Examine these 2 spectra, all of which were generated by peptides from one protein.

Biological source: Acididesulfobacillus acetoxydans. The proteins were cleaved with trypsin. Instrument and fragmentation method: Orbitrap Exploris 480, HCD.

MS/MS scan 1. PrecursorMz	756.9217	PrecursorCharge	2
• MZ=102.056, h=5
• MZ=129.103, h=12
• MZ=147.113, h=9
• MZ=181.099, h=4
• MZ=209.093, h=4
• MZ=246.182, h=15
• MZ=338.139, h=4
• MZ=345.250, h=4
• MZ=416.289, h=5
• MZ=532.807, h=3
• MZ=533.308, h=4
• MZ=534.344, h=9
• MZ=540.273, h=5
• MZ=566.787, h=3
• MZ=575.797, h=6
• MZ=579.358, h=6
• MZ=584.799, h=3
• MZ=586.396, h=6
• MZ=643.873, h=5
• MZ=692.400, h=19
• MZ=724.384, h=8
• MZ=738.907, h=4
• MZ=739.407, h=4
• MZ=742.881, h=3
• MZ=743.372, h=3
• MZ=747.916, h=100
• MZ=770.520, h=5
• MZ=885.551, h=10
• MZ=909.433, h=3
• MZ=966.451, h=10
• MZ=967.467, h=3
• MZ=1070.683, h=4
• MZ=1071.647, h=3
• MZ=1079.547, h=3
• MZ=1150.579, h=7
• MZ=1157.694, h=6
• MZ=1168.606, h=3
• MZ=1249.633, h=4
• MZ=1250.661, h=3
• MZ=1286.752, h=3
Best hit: EPESGKDALGLAVVK
Assignment confidence: 99%
Annotation: 102.056 [a1] | 129.103 [y1-H2O] | 147.113 [y1] | 209.093 [b2-H2O] | 246.182 [y2] | 338.139 [b3-H2O] | 345.250 [y3] | 416.289 [y4] | 540.273 [b11-H2O²⁺] | 575.797 [b12-H2O²⁺] | 579.358 [y12²⁺] | 584.799 [b12²⁺] | 586.396 [y6] | 643.873 [y13²⁺] | 692.400 [y14²⁺] | 747.916 [prec-H2O²⁺] | 770.520 [y8] | 885.551 [y9] | 909.433 [b9-H2O] | 966.451 [b10-H2O] | 1079.547 [b11-H2O] | 1150.579 [b12-H2O] | 1157.694 [y12] | 1168.606 [b12] | 1286.752 [y13]

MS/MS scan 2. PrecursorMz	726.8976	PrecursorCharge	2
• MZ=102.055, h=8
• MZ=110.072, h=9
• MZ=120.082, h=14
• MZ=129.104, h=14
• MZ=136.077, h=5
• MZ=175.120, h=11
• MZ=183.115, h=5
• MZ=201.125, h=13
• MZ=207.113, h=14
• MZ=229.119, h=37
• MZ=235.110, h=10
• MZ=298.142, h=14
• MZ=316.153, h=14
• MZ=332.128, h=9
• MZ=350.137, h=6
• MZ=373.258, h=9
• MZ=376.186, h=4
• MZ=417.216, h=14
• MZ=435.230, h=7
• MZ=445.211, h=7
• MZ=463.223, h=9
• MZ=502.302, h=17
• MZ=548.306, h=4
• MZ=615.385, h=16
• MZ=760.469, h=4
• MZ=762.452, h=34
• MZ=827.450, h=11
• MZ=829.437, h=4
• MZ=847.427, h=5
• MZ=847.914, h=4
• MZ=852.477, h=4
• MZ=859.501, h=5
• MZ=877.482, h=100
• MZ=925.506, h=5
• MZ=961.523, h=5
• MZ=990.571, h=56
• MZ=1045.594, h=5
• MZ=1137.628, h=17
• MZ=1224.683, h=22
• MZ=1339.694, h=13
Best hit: LDSFLDFLEVVR
Assignment confidence: 99%
Annotation: 102.055 [E immonium] | 120.082 [F immonium] | 175.120 [y1] | 201.125 [a2] | 207.113 [SF-CO internal] | 229.119 [b2] | 235.110 [SF internal] | 298.142 [b3-H2O] | 316.153 [b3] | 332.128 [DSF-H2O internal] | 350.137 [DSF internal] | 373.258 [y3] | 445.211 [b4-H2O] | 463.223 [b4] | 502.302 [y4] | 615.385 [y5] | 762.452 [y6] | 877.482 [y7] | 990.571 [y8] | 1137.628 [y9] | 1224.683 [y10] | 1339.694 [y11]

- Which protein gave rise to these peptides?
  CRISPR-associated protein Cas10/Cmr2, subtype III-B (DEACI_0433, A0A8S0XCT3).

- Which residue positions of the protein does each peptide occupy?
  EPESGKDALGLAVVK (443-457), LDSFLDFLEVVR (565-576).

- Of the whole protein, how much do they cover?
  The peptides include 27 of the 592 residues of the protein (5%).